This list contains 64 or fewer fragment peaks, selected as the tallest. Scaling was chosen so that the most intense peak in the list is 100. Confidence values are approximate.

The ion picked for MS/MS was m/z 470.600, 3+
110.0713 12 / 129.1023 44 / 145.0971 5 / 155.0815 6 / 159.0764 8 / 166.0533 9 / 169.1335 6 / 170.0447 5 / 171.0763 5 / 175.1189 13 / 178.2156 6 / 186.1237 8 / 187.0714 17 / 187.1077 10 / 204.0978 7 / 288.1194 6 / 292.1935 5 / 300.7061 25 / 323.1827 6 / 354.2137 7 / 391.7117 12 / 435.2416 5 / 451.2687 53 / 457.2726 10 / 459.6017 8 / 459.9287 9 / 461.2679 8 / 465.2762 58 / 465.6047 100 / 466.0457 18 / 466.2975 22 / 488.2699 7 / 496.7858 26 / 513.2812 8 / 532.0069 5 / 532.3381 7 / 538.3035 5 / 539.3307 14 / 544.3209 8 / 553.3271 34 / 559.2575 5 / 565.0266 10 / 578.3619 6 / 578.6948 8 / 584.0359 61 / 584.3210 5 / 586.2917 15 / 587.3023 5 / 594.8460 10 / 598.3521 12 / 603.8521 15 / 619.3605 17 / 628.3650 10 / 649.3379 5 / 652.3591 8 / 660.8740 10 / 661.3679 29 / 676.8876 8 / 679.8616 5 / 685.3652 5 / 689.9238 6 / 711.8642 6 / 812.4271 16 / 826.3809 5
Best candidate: KGHGKKVADALTNA (99%)
Calculated mass: 1408.7787 Da
Explained intensity: 20%
Backbone bonds with an ion: 7 of 13
Taxon: Homo sapiens
Neutral mass: 1408.778 Da
Fragment assignments:
m/z 110.0713: immonium H
m/z 186.1237: b2
m/z 187.0714: y2-NH3
m/z 204.0978: y2
m/z 288.1194: y3-NH3
m/z 323.1827: b3
m/z 461.2679: b9²⁺
m/z 488.2699: b10-NH3²⁺
m/z 496.7858: b10²⁺
m/z 544.3209: b11-H2O²⁺
m/z 553.3271: b11²⁺
m/z 594.8460: b12-H2O²⁺
m/z 603.8521: b12²⁺
m/z 652.3591: b13-NH3²⁺
m/z 660.8740: b13²⁺

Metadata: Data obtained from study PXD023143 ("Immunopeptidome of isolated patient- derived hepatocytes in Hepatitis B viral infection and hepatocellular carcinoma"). The sample derives from Homo sapiens. Experimental condition: extract: HLA-I bound peptides (immunoprecipitation). Proteolytic digestion was not part of the sample preparation. How were the spectra acquired? On Orbitrap Fusion Lumos, using HCD.